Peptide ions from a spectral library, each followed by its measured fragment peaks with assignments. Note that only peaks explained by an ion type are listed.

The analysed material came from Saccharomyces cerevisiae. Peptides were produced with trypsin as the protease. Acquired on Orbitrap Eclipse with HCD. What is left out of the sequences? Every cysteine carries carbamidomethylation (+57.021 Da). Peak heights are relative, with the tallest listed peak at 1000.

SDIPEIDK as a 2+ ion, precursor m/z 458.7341
175.070 (102) [a2]; 203.065 (121) [b2]; 244.130 (45) [y2-H2O]; 262.138 (124) [y2]; 301.163 (104) [y5++]
340.186 (138) [int IPE]; 375.221 (155) [y3]; 455.212 (191) [int DIPE]; 504.266 (115) [y4]; 601.317 (1000) [y5]
714.397 (165) [y6]
Probability: 0.99

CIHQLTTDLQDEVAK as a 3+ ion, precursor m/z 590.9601
218.148 (230) [y2]; 229.118 (160) [int DL]; 336.170 (190) [y6-H2O++]; 345.182 (165) [y6++]; 377.185 (232) [b6++]
411.175 (182) [b3]; 446.261 (233) [y4]; 476.219 (201) [b8-H2O++]; 485.230 (166) [b8++]; 539.239 (418) [b4]
541.770 (169) [b9++]; 561.287 (849) [y5]; 652.325 (604) [b5]; 672.314 (365) [y6-NH3]; 689.345 (1000) [y6]
735.364 (190) [b6-H2O]; 753.374 (335) [b6]; 802.429 (691) [y7]; 917.459 (484) [y8]; 969.442 (774) [b8]
1018.500 (571) [y9]
Probability: 0.99